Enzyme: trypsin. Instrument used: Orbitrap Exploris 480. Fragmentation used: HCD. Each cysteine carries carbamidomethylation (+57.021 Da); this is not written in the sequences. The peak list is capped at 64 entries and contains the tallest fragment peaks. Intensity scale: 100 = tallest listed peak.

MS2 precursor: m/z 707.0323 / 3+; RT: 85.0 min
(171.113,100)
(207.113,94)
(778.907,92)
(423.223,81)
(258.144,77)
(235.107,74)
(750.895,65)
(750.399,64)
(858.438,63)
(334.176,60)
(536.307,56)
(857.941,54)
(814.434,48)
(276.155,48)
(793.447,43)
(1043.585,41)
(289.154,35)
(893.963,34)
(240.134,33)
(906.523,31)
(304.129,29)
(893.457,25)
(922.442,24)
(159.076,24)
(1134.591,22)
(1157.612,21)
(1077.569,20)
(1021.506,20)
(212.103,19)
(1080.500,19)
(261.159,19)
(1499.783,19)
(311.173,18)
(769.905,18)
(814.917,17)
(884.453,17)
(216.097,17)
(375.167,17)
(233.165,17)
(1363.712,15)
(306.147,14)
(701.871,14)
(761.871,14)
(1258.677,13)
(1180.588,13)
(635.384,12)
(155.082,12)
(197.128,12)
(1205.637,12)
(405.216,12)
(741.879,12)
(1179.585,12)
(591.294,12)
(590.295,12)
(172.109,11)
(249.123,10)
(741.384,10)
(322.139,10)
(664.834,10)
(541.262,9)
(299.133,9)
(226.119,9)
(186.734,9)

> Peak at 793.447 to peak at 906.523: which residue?
That is a gap of 113.076, so it matches leucine or isoleucine (L/I) (residue mass 113.084).

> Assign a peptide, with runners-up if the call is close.
VAYASAGPGSTNHLSAVLFEK - confident

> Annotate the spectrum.
int(GP) (155.082), int(AS) (159.076), b2 (171.113), int(AY-CO) (207.113), int(GPG) (212.103), int(TN) (216.097), int(AGP) (226.119), int(LF-CO) (233.165), int(AY) (235.107), y2-H2O (258.144), int(LF) (261.159), y2 (276.155), int(GPGS) (299.133), int(YAS-H2O) (304.129), int(AYA) (306.147), int(YAS) (322.139), b3 (334.176), b4 (405.216), y3 (423.223), y4 (536.307), y5 (635.384), y13++ (701.871), y14-H2O++ (741.384), y14-NH3++ (741.879), y14++ (750.399), y14++ M+1 (750.895), y15-H2O++ (769.905), y15++ (778.907), y7 (793.447), y16++ (814.434), y17++ (857.941), y17++ M+1 (858.438), y18-H2O++ (884.453), y18++ (893.457), y18++ M+1 (893.963), y8 (906.523), y9 (1043.585), y11 (1258.677), y14 (1499.783)

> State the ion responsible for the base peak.
m/z 171.113 is labelled b2, which refers to the first 2 residues (VA), charge 1+.

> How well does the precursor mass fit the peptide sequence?
Calculation gives m/z 707.0321, hence an error of +0.2 ppm.

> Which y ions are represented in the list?
y2, y3, y4, y5, y7, y8, y9, y11, y13, y14, y15, y16, y17 and y18.